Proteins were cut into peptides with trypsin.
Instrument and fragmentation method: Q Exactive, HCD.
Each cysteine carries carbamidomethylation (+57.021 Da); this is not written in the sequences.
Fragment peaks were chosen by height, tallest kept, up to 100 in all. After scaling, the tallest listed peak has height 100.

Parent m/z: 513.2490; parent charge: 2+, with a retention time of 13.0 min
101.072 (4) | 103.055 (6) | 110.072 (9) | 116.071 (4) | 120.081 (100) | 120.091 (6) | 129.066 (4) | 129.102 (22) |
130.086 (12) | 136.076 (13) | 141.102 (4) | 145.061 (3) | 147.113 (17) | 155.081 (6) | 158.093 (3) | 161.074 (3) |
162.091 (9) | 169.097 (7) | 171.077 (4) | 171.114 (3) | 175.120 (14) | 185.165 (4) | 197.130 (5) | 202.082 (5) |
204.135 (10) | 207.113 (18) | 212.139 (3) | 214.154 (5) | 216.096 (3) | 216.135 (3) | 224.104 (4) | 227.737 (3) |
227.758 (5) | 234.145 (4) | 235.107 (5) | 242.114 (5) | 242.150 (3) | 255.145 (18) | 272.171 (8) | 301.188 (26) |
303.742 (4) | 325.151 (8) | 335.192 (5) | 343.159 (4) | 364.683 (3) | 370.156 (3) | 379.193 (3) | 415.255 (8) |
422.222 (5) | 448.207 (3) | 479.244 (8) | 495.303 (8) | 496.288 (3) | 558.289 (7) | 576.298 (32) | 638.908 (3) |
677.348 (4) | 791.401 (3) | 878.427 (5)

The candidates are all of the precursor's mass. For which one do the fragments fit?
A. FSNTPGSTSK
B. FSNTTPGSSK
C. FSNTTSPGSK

A, which is FSNTPGSTSK.

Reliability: secure, 99%
Fragment annotation: {"imm. F": 120.081, "y1-H2O": 129.102, "y1-NH3": 130.086, "int GS": 145.061, "y1": 147.113, "int PG": 155.081, "int SN": 202.082, "a2": 207.113, "int NT": 216.096, "y2-H2O": 216.135, "int PGS-H2O": 224.104, "y2": 234.145, "b2": 235.107, "int PGS": 242.114, "y3": 335.192, "int TPGS": 343.159, "y4": 422.222, "y5": 479.244, "y6-H2O": 558.289, "y6": 576.298, "y7": 677.348, "y9": 878.427}